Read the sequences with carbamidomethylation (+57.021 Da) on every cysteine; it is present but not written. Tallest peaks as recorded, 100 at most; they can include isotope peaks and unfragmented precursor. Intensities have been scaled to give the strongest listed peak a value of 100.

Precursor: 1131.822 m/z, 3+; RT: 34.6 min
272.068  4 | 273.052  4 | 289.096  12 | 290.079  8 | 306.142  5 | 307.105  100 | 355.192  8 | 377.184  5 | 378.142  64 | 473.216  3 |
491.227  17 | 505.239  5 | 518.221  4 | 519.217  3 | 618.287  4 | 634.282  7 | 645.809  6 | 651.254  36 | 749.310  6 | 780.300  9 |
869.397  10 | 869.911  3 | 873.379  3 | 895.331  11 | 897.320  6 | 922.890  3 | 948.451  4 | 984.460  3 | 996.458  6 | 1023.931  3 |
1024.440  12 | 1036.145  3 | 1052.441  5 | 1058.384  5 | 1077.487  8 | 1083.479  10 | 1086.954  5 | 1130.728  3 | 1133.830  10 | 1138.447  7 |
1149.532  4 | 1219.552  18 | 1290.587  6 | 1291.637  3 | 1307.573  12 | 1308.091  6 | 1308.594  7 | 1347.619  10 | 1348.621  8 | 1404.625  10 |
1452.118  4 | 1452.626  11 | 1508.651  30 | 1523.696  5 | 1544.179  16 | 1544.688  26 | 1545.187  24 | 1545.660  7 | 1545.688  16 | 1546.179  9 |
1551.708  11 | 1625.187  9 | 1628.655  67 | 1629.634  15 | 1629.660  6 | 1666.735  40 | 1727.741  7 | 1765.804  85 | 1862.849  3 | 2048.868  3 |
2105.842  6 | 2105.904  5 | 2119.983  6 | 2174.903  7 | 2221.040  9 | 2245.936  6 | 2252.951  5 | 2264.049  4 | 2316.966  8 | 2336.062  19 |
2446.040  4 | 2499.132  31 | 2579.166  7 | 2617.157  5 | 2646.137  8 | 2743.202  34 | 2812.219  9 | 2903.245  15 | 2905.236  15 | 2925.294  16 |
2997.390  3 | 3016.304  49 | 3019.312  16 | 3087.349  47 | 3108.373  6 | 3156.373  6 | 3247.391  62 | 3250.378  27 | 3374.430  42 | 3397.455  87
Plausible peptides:
  AAYAGAEDKAEAAAGGFDVPEKTDYDECLACQ - secure, 99%
Molecular formula: C143H213N37O55S2
Theoretical neutral mass: 3392.4449 Da
Matched intensity: 70%
Backbone bonds with an ion: 27 of 31
Source protein: Ribonucleoside-diphosphate reductase (CCNA_03607, A0A0H3CC10)
Protein positions: 596-627
Organism: Caulobacter vibrioides
Peak assignments: 289.096 y2-H2O, 290.079 y2-NH3, 306.142 b3, 307.105 y2, 377.184 b4, 378.142 y3, 473.216 y4-H2O, 491.227 y4, 505.239 b6, 634.282 b7, 645.809 b14^2+, 651.254 y5, 749.310 b8, 780.300 y6, 895.331 y7, 948.451 b10, 996.458 b21^2+, 1023.931 y17^2+, 1052.441 y18^2+, 1058.384 y8, 1077.487 b11, 1219.552 b13, 1290.587 b14, 1307.573 b26^2+, 1347.619 b15, 1348.621 b15 isotope, 1404.625 b16, 1452.118 b28^2+, 1452.626 b28^2+ isotope, 1508.651 b29^2+, 1544.179 b30^2+, 1544.688 b30^2+ isotope, 1545.187 b30^2+ 2nd isotope, 1545.688 b30^2+ 3rd isotope, 1551.708 b17, 1628.655 y13, 1629.660 y13 isotope, 1666.735 b18, 1727.741 y14, 1765.804 b19, 1862.849 b20, 2119.983 b22, 2174.903 y19, 2221.040 b23, 2245.936 y20, 2316.966 y21, 2336.062 b24, 2446.040 y22, 2499.132 b25, 2743.202 b27, 2903.245 b28, 3016.304 b29, 3087.349 b30, 3247.391 b31

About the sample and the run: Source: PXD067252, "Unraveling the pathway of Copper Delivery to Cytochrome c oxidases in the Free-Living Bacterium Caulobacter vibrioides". Sample: Caulobacter vibrioides NA1000. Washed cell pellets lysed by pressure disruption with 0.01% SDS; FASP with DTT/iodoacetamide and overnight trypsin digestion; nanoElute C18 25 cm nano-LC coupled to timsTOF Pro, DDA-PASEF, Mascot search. Experimental condition: strain: NA1000; material: whole cells. The proteins were cleaved with trypsin. Instrument | timsTOF Pro.